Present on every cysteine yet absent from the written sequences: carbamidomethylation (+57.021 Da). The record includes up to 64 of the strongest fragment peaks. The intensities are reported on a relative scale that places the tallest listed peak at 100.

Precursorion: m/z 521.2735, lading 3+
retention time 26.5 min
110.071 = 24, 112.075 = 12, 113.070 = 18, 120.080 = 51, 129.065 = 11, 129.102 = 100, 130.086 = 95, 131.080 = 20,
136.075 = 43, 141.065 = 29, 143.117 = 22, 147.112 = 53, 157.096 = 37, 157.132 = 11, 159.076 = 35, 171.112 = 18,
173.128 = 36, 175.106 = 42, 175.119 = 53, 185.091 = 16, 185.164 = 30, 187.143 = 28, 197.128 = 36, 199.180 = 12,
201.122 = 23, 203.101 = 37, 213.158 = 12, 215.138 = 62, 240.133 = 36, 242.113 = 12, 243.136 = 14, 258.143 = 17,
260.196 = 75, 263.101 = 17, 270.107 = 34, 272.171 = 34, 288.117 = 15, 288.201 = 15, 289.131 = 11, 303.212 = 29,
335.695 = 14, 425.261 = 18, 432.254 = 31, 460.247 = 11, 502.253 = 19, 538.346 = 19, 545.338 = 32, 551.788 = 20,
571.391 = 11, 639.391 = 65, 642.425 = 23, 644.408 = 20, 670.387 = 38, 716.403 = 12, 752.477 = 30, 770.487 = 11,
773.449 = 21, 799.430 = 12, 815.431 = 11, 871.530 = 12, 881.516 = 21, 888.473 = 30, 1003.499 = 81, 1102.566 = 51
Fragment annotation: y(8) 1003.499; y(1) 175.119; y(9) 1102.566; a(2) 175.106; b(2) 203.101; internal GSI-H2O 240.133; y(4) 545.338; y(3) 432.254; y(7) 888.473; y(2) 303.212; y(6) 773.449; y(9)++ 551.788; y(5) 644.408; y(8)++ 502.253; internal GSI 258.143; b(2)-H2O 185.091; b(3)-H2O 242.113
Likeliest peptide: TTGSIVDDEVLEKR [0.99]
PTMs: none; Monoisotopic mass: 1560.7995 Da; Backbone bonds with an ion: 10 of 13; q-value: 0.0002; Precursor neutral mass: 1560.799 Da

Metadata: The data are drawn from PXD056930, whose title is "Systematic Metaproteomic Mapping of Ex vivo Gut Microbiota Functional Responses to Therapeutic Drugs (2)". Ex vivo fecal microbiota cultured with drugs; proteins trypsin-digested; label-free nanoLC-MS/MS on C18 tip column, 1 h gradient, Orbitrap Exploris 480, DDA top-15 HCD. The digestion used trypsin. MS instrument: Orbitrap Exploris 480 | fragmentation: HCD.